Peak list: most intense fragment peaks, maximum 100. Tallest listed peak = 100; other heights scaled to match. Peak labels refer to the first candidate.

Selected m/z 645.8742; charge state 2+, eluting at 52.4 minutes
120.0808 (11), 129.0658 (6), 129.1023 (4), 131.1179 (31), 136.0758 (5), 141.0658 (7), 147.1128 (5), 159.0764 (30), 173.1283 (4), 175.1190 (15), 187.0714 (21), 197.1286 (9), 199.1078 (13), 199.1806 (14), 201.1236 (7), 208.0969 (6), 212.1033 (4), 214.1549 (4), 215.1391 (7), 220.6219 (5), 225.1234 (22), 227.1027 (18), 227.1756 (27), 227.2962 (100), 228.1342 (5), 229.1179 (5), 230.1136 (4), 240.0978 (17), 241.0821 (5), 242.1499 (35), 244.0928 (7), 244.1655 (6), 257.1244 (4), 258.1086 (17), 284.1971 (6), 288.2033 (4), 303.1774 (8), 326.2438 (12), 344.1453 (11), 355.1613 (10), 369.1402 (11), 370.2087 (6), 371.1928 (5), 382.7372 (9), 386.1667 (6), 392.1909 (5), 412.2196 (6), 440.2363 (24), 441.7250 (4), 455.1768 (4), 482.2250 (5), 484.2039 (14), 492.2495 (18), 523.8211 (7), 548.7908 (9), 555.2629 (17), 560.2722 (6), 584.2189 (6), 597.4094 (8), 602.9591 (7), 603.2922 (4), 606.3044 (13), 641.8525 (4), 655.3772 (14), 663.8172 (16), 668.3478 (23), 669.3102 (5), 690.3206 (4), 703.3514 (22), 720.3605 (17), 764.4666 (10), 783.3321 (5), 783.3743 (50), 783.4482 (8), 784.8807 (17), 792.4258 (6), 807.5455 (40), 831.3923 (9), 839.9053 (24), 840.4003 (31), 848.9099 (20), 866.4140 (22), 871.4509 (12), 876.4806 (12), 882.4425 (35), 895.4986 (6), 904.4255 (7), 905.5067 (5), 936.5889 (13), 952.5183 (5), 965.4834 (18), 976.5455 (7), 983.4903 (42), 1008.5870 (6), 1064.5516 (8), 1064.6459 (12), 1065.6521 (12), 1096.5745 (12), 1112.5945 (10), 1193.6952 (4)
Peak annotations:
m/z 175.12: y(1)
m/z 288.20: y(2)
m/z 597.41: y(5)
m/z 807.55: y(7)
m/z 936.59: y(8)
m/z 1064.65: y(9)
m/z 1193.70: y(10)
m/z 227.10: b(2)
m/z 355.16: b(3)
m/z 484.20: b(4)
m/z 523.82: y(9)-H2O++
m/z 199.11: a(2)
m/z 1065.65: y(9) isotope
Rank 1: PEQEPIPIVLR
Probability correct: 90%
Lower-ranked matches: nothing close
PTMs: none
Elemental formula: C59H99N15O17
Error: -0.4 ppm
Intensity explained: 13%
Cleavages seen: 7 of 10
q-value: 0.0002
Protein match: Rho GTPase-activating protein 1 (ARHGAP1, Q07960)
Species: Homo sapiens
Neutral mass: 1289.734 Da

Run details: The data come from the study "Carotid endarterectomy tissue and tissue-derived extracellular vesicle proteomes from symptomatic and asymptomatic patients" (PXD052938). The sample material stems from Homo sapiens. The enzyme used for digestion was trypsin. Instrument: Orbitrap Exploris 480; fragmentation: HCD.